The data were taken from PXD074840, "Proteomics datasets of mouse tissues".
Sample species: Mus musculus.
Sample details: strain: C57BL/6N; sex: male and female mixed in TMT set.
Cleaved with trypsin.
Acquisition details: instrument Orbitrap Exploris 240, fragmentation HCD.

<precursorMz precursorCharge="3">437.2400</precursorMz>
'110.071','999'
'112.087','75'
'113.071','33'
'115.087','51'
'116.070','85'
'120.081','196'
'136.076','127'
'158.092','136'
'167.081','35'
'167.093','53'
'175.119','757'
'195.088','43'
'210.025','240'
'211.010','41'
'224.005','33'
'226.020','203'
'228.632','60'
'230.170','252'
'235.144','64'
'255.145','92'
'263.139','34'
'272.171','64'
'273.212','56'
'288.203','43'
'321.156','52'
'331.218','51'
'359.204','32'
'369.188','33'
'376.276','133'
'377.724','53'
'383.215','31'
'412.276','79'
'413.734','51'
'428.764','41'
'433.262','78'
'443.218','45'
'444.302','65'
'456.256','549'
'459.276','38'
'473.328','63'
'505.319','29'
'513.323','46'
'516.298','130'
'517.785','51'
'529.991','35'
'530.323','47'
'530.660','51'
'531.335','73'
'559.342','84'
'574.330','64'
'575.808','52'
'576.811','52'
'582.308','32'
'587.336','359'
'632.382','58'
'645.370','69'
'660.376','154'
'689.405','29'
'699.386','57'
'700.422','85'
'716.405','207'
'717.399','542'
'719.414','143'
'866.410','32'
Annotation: immonium H = 110.071 | immonium R-NH3 = 112.087 | y1-NH3 = 158.092 | internal GH-CO = 167.093 | y1 = 175.119 | internal GH = 195.088 | y4²⁺ = 228.632 | tag ion = 230.170 | y2-NH3 = 255.145 | y2 = 272.171 | b1 = 331.218 | y3 = 359.204 | b2 = 444.302 | y4 = 456.256 | b3-H2O = 513.323 | b3 = 531.335 | a4 = 632.382 | b4 = 660.376 | a5 = 689.405 | b5-H2O = 699.386 | b5 = 717.399 | y8 = 866.410
Match: [TMT6plex]-TISEGHPSPR
Probability: 0.99
Mods: a TMT 6/10/11-plex tag on the N-terminus; Formula: C53[13C]4H93N16[15N]O18; Calculated mass: 1308.6989 Da; Mass error: -0.6 ppm; Explained intensity: 55%; Backbone bonds with an ion: 9 of 9; Stretches of unproven order: none
Probable second peptide in the scan: [TMT6plex]-AASGALR, 2+, precursor 437.77. Ions: y2 = 288.203 | b3 = 459.276 | b4 = 516.298 | y6 = 574.330 | b5 = 587.336 | b6 = 700.422